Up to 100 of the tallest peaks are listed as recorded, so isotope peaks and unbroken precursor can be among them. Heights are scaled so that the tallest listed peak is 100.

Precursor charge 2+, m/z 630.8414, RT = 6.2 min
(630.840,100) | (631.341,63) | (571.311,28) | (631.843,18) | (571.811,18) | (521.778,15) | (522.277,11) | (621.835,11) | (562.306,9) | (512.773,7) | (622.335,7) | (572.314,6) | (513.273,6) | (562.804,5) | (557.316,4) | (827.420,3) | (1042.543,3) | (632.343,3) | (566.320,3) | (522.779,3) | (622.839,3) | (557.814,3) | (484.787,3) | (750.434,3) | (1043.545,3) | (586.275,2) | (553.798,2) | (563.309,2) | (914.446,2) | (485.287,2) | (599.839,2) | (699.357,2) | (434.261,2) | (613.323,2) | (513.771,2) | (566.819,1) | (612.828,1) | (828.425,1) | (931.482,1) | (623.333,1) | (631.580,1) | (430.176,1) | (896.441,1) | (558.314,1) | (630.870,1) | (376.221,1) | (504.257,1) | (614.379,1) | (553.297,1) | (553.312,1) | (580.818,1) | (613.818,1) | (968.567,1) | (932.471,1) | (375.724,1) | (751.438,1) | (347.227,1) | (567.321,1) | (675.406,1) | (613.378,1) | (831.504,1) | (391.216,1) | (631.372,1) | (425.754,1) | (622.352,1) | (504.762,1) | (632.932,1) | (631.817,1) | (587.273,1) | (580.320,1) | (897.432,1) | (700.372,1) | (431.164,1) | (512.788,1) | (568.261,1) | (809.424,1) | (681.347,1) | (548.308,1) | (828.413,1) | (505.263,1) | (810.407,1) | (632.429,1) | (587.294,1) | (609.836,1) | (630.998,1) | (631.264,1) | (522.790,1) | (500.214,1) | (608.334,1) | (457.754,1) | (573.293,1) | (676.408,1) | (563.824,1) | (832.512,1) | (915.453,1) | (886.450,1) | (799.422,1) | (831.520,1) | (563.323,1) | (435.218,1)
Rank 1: EYHRLQSKVT, 99%
Chemical formula: C55H89N17O17
Explained intensity: 70%
Bonds covered: 9 of 9
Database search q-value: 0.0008
Source protein: Argininosuccinate synthase (Ass1, P16460)
Location: 401-410
Organism: Mus musculus
Precursor neutral mass: 1259.668 Da
Fragment assignments: y3 347.23 | b3 430.18 | y4 434.26 | y8^2+ 484.79 | internal RLQS 485.29 | b8-H2O^2+ 512.77 | b8-H2O^2+ isotope 513.27 | b8-H2O^2+ 2nd isotope 513.77 | b8^2+ 521.78 | b8^2+ isotope 522.28 | b8^2+ 2nd isotope 522.78 | y9-H2O^2+ 557.32 | y9-H2O^2+ isotope 557.81 | y9-H2O^2+ 2nd isotope 558.31 | b9-H2O^2+ 562.31 | b9-H2O^2+ isotope 562.80 | b9-H2O^2+ 2nd isotope 563.31 | y9^2+ 566.32 | y9^2+ isotope 566.82 | y9^2+ 2nd isotope 567.32 | b4-H2O 568.26 | b9^2+ 571.31 | b9^2+ isotope 571.81 | b9^2+ 2nd isotope 572.31 | b4 586.28 | b4 isotope 587.27 | precursor-H2O^2+ 621.84 | precursor-H2O^2+ isotope 622.34 | precursor-H2O^2+ 2nd isotope 622.84 | precursor^2+ 630.84 | y6 675.41 | y6 isotope 676.41 | b5-H2O 681.35 | b5 699.36 | a6 799.42 | b6 827.42 | b6 isotope 828.43 | y7 831.50 | y7 isotope 832.51 | b7-H2O 896.44 | b7-NH3 897.43 | b7 914.45 | b7 isotope 915.45 | y8 968.57 | b8 1042.54 | b8 isotope 1043.55

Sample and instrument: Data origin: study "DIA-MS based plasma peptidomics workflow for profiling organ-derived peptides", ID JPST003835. Sample: Mus musculus. Digestion protocol: none (no protease). Acquired on timsTOF HT.